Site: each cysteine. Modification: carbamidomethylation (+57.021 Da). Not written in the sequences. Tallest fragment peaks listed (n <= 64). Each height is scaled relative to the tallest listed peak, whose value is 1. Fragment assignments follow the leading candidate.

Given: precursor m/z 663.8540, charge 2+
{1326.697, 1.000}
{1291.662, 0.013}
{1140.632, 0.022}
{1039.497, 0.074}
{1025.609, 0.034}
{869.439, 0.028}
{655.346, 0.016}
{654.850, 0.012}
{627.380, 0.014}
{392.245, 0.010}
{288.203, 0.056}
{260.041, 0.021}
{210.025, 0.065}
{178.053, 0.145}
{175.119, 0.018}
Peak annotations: 175.119 -> y1 +R, 288.203 -> y2 +L, 627.380 -> y5 +PLE, 392.245 -> y6++ +R, 1025.609 -> y8 +LE, 1140.632 -> y9 +D, 1039.497 -> b9, 654.850 -> prec-H2O++, 655.346 -> prec-NH3++, 1326.697 -> prec
Top hit: GEDLERPLELR
Confidence: almost certain
Lower-ranked matches: nothing close
PTMs: none
Error: -0.4 ppm
Explained intensity: 82%
Bonds covered: 6 of 10
Protein: Desmoglein-4 (Dsg4, Q7TMD7)
Protein positions: 134-144
Organism: Mus musculus
Order taken from the database: G1-E2, L4-E5, P7-E9

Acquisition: The sample was taken from Mus musculus. Conditions of this sample: strain: GC-1 spermatogonial cell line; material: cell lysate; extract: anti-Flag immunoprecipitation, in-gel digest. Protease used: trypsin. Spectrometer: Orbitrap Fusion Lumos. Fragments with a clear isotope pattern were recalculated as singly charged ions.